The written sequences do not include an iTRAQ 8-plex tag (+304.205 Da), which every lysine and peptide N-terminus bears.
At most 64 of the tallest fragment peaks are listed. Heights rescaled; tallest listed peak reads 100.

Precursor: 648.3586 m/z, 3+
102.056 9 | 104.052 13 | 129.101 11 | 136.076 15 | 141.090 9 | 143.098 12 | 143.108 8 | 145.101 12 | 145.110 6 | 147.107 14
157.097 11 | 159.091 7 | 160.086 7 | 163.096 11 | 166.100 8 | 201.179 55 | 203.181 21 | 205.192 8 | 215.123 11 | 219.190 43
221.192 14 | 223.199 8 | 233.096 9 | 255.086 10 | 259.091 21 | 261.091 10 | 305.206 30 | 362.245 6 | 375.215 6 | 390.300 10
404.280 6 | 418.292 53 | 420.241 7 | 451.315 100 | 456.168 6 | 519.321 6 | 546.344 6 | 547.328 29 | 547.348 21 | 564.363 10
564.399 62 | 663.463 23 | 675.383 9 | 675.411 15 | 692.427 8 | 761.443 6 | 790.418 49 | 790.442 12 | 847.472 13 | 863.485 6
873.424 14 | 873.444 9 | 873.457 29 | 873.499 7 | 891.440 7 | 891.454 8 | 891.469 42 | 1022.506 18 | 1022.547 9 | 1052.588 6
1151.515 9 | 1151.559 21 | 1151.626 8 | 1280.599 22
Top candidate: IEQDTMEEVIK
Probability: 0.99
PTMs: only the fixed ones; Monoisotopic mass: 1942.0543 Da; Precursor error: -0.1 ppm; Intensity explained: 48%; From protein: ORC1-type DNA replication protein (TEU_02340, A0A097QS12); Residues: 294-304; Species: Thermococcus eurythermalis
Marked peaks: 104.052 = imm(M), 233.096 = TM internal, 259.091 = EE internal, 261.091 = ME internal, 390.300 = a1, 418.292 = b1, 451.315 = y1, 547.348 = b2, 564.399 = y2, 663.463 = y3, 675.383 = b3, 790.418 = b4, 873.457 = b5-18, 891.469 = b5, 1022.506 = b6, 1052.588 = y6, 1151.559 = b7, 1280.599 = b8

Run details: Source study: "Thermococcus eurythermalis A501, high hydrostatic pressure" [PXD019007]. Sample from Thermococcus eurythermalis. Sample conditions: strain: A501; material: cells; medium: Thermococcales rich medium; genome: CP008887-CP008888. Peptides were generated by digestion with trypsin. The instrument used was TripleTOF 5600.